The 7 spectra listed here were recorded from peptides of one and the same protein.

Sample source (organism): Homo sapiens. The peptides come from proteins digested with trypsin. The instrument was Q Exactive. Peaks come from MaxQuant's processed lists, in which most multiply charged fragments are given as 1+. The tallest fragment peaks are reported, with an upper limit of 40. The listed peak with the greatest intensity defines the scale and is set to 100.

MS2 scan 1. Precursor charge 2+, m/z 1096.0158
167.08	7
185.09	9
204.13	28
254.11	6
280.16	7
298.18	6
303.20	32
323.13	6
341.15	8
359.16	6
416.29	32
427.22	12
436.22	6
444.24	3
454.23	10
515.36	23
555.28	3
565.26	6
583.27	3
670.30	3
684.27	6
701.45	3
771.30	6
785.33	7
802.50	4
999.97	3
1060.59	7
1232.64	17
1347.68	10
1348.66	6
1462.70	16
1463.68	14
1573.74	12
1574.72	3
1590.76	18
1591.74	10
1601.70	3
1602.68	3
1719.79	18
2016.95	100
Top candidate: SSPSLEQDDGDEETSVVIVGK
Reliability: very strong, 99%
Fragment ions: 204.13 [y2], 303.20 [y3], 416.29 [y4], 515.36 [y5], 701.45 [y7], 802.50 [y8], 1060.59 [y10], 1232.64 [y12], 1462.70 [y14], 1590.76 [y15], 1719.79 [y16], 2016.95 [y19], 359.16 [b4], 999.97 [y19-H2O^2], 254.11 [b3-H2O], 341.15 [b4-H2O], 454.23 [b5-H2O], 583.27 [b6-H2O], 167.08 [internal SP-H2O], 185.09 [internal SP], 280.16 [internal PSL-H2O], 298.18 [internal PSL], 427.22 [internal PSLE], 555.28 [internal PSLEQ], 670.30 [internal PSLEQD]

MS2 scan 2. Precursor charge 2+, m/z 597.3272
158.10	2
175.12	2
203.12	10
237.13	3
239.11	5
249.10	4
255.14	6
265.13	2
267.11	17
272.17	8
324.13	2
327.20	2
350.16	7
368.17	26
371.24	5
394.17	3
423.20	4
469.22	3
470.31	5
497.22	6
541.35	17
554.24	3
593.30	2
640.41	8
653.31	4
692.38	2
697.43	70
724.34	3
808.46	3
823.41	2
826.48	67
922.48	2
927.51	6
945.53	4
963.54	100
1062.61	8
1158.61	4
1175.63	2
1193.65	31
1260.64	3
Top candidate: MVHEGVAVVPR
Reliability: very strong, 99%
Fragment ions: 175.12 [y1], 272.17 [y2], 371.24 [y3], 470.31 [y4], 541.35 [y5], 640.41 [y6], 697.43 [y7], 826.48 [y8], 963.54 [y9], 1062.61 [y10], 368.17 [b3], 497.22 [b4], 554.24 [b5], 653.31 [b6], 724.34 [b7], 823.41 [b8], 922.48 [b9], 255.14 [y2-NH3], 808.46 [y8-H2O], 945.53 [y9-H2O], 350.16 [b3-H2O], 203.12 [a2], 469.22 [a4], 1193.65 [p], 237.13 [internal VH], 239.11 [internal HE-CO], 249.10 [internal HE-H2O], 267.11 [internal HE], 324.13 [internal HEG], 327.20 [internal GVAV], 423.20 [internal VHEG]

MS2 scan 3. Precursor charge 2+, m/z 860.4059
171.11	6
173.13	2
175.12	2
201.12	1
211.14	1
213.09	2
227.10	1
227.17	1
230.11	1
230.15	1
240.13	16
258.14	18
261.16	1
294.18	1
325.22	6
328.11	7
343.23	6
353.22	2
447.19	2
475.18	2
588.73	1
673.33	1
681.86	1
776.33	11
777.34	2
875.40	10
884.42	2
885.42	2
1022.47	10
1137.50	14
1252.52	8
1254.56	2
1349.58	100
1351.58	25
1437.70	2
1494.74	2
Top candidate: LGSLPDDFVCYFTSR
Reliability: very strong, 99%
Fragment ions: 175.12 [y1], 673.33 [y5], 776.33 [y6], 875.40 [y7], 1022.47 [y8], 1137.50 [y9], 1252.52 [y10], 1349.58 [y11], 171.11 [b2], 258.14 [b3], 240.13 [b3-H2O], 353.22 [b4-H2O], 230.15 [a3], 173.13 [internal SL-CO], 201.12 [internal SL], 211.14 [internal LP], 213.09 [internal PD], 328.11 [internal PDD], 475.18 [internal PDDF]

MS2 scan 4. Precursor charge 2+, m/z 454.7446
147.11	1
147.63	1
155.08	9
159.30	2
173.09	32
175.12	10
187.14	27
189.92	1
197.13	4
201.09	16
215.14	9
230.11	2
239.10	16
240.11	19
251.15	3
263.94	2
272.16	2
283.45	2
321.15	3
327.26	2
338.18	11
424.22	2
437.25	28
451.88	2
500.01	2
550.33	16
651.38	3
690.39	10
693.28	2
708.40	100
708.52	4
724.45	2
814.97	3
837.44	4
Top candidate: AEGTIVYR
Reliability: very strong, 99%
Fragment ions: 175.12 [y1], 338.18 [y2], 437.25 [y3], 550.33 [y4], 651.38 [y5], 708.40 [y6], 837.44 [y7], 201.09 [b2], 321.15 [y2-NH3], 690.39 [y6-H2O], 173.09 [a2], 230.11 [a3], 187.14 [internal TI-CO], 197.13 [internal TI-H2O], 215.14 [internal TI], 272.16 [internal GTI]

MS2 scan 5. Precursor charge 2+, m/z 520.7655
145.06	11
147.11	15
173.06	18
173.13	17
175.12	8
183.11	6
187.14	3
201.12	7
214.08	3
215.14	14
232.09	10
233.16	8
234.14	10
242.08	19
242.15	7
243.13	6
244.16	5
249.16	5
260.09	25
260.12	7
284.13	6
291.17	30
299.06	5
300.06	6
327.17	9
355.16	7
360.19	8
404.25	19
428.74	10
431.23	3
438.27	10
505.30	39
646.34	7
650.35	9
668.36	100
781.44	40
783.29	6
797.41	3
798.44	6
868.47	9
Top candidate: DGSLYTLGSK
Reliability: very strong, 99%
Fragment ions: 147.11 [y1], 234.14 [y2], 291.17 [y3], 404.25 [y4], 505.30 [y5], 668.36 [y6], 781.44 [y7], 868.47 [y8], 173.06 [b2], 260.09 [b3], 650.35 [y6-H2O], 242.08 [b3-H2O], 355.16 [b4-H2O], 145.06 [a2], 232.09 [a3], 173.13 [internal SL-CO], 183.11 [internal SL-H2O], 187.14 [internal TL-CO], 201.12 [internal SL], 215.14 [internal TL]

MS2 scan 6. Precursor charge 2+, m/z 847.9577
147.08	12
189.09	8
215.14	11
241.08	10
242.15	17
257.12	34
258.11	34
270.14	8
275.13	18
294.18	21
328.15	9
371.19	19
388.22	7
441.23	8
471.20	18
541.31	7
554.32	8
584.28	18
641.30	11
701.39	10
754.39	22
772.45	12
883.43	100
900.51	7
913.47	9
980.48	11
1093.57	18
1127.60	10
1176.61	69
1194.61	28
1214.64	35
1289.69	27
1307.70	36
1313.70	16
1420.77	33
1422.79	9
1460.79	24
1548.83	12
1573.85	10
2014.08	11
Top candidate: DFAHLGLEPITLLQQ
Reliability: very strong, 99%
Fragment ions: 147.08 [y1], 275.13 [y2], 388.22 [y3], 471.20 [b4], 584.28 [b5], 641.30 [b6], 754.39 [b7], 883.43 [b8], 980.48 [b9], 1093.57 [b10], 1194.61 [b11], 1307.70 [b12], 1420.77 [b13], 1548.83 [b14], 257.12 [y2-H2O], 258.11 [y2-NH3], 371.19 [y3-NH3], 1176.61 [b11-H2O], 1289.69 [b12-H2O], 215.14 [internal IT], 242.15 [internal LQ], 441.23 [internal EPIT]

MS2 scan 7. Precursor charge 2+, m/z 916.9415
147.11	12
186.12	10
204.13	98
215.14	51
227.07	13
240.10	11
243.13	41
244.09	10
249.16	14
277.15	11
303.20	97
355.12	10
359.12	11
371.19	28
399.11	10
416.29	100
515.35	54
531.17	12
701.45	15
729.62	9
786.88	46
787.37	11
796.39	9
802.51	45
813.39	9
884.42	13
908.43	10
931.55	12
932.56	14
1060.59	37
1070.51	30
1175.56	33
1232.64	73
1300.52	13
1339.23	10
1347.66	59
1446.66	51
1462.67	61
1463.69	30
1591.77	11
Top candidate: LEQDDGDEETSVVIVGK
Reliability: very strong, 99%
Fragment ions: 147.11 [y1], 204.13 [y2], 303.20 [y3], 416.29 [y4], 515.35 [y5], 701.45 [y7], 802.51 [y8], 931.55 [y9], 1060.59 [y10], 1232.64 [y12], 1347.66 [y13], 1462.67 [y14], 243.13 [b2], 371.19 [b3], 186.12 [y2-H2O], 786.88 [y15-H2O^2], 787.37 [y15-NH3^2], 1300.52 [b12-H2O], 215.14 [a2], 908.43 [p-NH3^2], 244.09 [internal QD], 359.12 [internal QDD], 932.56 [y9 M+1]

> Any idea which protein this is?
Serine/threonine-protein kinase/endoribonuclease IRE1 (ERN1, O75460).

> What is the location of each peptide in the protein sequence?
DGSLYTLGSK (79-88), MVHEGVAVVPR (299-309), SSPSLEQDDGDEETSVVIVGK (548-568), LEQDDGDEETSVVIVGK (552-568), AEGTIVYR (581-588), DFAHLGLEPITLLQQ (657-671), LGSLPDDFVCYFTSR (922-936).

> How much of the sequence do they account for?
Residues covered: 80; residues in the protein: 977; coverage: 8%.